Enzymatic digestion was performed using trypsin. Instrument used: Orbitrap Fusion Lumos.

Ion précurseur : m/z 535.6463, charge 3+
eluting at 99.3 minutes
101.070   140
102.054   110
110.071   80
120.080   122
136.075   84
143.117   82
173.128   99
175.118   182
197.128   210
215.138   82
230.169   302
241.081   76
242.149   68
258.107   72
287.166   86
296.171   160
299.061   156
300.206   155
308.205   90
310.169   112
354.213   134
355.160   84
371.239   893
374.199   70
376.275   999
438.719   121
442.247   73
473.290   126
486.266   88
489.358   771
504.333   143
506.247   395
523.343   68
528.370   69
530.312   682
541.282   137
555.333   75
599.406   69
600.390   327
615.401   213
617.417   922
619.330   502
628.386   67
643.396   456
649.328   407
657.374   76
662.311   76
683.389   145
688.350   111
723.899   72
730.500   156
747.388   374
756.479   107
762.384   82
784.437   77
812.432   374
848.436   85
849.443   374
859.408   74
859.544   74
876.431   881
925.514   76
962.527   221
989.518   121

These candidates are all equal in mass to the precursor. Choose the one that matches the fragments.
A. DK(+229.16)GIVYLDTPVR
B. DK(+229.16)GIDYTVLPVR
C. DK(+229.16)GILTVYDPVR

It is C, DK(+229.16)GILTVYDPVR. Matched fragment ions of the b and y series: 6 for A, 6 for B and 10 for C.

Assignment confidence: 99%
Peak annotations:
175.118  y_1
371.239  y_3
486.266  y_4
649.328  y_5
849.443  y_7
962.527  y_8
473.290  b_2
530.312  b_3
643.396  b_4
756.479  b_5
354.213  y_3-NH3
615.401  a_4
528.370  int(K(+229.16)GI)
136.075  immonium Y
230.169  whole tag